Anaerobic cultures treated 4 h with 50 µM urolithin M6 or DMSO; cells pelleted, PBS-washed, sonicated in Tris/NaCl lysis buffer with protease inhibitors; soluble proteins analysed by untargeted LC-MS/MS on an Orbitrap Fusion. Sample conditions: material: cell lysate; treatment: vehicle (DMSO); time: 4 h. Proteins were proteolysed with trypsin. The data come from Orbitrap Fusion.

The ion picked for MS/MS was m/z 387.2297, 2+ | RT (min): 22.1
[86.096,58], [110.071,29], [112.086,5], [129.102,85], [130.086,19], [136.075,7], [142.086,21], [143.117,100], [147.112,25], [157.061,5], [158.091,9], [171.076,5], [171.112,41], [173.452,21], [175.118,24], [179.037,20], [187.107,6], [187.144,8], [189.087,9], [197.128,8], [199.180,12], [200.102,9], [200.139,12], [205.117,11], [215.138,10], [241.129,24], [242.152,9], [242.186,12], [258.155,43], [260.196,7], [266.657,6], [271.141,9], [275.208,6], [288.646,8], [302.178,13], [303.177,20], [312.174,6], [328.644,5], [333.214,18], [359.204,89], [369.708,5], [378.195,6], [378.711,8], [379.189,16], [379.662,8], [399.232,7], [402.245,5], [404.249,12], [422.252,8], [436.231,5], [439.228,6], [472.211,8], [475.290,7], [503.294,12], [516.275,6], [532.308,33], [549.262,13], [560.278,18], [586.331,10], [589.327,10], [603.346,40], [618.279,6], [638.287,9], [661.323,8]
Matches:
* GLAGAAK(cm)K [0.75]
Peak labels:
L/I immonium: 86.10
y1-H2O: 129.10
y1-NH3: 130.09
a2: 143.12
y1: 147.11
b2: 171.11
internal AGA: 200.10
b3: 242.15
y5(2+): 266.66
internal AGAA: 271.14
y6(2+): 302.18
y2: 333.21
p-NH3(2+): 378.71
y3: 404.25
y4: 475.29
y5: 532.31
y6-NH3: 586.33
y6: 603.35